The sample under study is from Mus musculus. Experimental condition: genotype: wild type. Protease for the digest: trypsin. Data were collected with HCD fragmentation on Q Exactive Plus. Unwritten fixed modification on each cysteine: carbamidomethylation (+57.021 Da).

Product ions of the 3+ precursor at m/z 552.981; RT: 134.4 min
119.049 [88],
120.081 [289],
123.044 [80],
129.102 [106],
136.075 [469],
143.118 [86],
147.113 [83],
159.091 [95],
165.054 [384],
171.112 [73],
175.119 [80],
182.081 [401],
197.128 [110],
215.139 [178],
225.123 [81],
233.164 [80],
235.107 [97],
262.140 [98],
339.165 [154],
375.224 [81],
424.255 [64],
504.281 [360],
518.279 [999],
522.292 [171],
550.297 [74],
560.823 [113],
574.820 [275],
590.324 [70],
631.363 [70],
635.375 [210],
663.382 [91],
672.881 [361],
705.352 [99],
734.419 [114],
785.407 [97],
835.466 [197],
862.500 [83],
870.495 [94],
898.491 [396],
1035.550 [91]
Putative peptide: RQLLNCLHIITLY, probability 0.99
Molecular formula: C75H125N21O19S
Measured neutral mass: 1655.921 Da
Annotation: y1 = 182.081 | b6 = 785.407 | b7 = 898.491 | b8 = 1035.550 | b8 2+ = 518.279 | b9 2+ = 574.820 | b10 2+ = 631.363 | b11-H2O 2+ = 672.881 | a7 = 870.495 | int(IT-H2O) = 197.128 | int(IT) = 215.139 | immonium Y = 136.075